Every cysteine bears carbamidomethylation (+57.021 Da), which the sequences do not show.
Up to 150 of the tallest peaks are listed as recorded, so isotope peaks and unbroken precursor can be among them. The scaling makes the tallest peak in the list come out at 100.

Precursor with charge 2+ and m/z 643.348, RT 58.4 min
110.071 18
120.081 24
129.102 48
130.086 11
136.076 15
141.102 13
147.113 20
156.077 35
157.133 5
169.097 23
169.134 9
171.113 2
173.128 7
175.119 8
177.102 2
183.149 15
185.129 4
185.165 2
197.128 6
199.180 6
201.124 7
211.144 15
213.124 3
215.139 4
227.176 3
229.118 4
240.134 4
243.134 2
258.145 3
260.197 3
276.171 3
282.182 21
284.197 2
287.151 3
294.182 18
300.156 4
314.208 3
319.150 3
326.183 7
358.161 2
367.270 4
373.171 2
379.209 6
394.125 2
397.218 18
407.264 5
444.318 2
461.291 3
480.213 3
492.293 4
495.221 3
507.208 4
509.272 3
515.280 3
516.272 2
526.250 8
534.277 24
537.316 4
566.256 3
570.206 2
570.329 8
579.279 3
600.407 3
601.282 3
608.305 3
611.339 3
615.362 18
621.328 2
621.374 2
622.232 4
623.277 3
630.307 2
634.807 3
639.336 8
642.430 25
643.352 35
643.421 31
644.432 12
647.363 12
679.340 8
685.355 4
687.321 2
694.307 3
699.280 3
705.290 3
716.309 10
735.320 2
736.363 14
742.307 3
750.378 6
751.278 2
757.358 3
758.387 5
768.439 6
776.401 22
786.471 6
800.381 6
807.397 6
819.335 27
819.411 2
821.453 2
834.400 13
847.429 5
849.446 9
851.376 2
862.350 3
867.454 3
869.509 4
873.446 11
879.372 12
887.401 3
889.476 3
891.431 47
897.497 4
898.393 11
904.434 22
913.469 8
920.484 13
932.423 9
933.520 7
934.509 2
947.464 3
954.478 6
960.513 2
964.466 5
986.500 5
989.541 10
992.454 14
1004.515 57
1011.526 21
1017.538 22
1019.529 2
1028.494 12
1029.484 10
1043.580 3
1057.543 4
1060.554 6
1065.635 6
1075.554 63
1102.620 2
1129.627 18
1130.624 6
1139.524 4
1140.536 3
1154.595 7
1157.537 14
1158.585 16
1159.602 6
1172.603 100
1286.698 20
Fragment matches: imm H at 110.071; internal PA-28 at 141.102; y1 at 156.077; internal AL-28 at 157.133; internal PA at 169.097; internal GL at 171.113; a2 at 183.149; internal AL at 185.129; internal LD-28 at 201.124; b2 at 211.144; internal EI-28 at 215.139; internal LD at 229.118; internal EI at 243.134; b3 at 282.182; internal ALD at 300.156; y3 at 326.183; internal LDE at 358.161; y4-18 at 379.209; y4 at 397.218; internal DEIH at 495.221; b10^2 at 509.272; internal PALDE at 526.250; y5 at 534.277; a6 at 611.339; b6-18 at 621.328; b6 at 639.336; p^2 at 643.352; y6 at 647.363; y7 at 776.401; b8 at 889.476; y8 at 891.431; b9 at 960.513; y9-18 at 986.500; a10 at 989.541; y9 at 1004.515; b10 at 1017.538; y10-18 at 1057.543; y10 at 1075.554; y11-18 at 1154.595; y11 at 1172.603
First choice: LPALDEIHAGLH
Probability: 0.99
Elemental formula: C58H92N16O17; Theoretical neutral mass: 1284.6826 Da; Intensity explained: 44%; Bonds covered: 11 of 11; Cleavage: one end was not made by the enzyme; Residues whose order the peaks leave open: none

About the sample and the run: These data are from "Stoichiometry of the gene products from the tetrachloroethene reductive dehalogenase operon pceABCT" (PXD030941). Digestion: trypsin. The instrument in this experiment was Orbitrap Exploris 480.